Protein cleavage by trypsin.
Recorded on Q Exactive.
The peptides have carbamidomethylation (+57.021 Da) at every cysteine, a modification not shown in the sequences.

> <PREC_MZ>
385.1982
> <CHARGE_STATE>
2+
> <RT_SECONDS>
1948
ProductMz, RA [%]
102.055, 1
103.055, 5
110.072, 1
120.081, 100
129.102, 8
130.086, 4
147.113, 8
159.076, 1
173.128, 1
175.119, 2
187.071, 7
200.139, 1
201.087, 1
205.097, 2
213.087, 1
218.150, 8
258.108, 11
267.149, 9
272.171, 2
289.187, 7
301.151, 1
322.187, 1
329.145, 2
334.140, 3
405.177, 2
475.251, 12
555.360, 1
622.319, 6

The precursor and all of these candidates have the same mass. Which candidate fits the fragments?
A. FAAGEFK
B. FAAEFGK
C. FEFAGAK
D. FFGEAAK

Candidate D, FFGEAAK.

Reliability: 0.99
Fragment matches: {"120.081": "F immonium", "475.251": "y5", "258.108": "internal GEA", "267.149": "a2", "147.113": "y1", "218.150": "y2", "129.102": "y1-H2O", "187.071": "internal GE", "289.187": "y3", "622.319": "y6", "130.086": "y1-NH3", "334.140": "internal FGE", "405.177": "internal FGEA", "205.097": "internal FG", "329.145": "internal GEAA", "200.139": "y2-H2O", "159.076": "internal GE-CO", "102.055": "E immonium", "201.087": "internal EA"}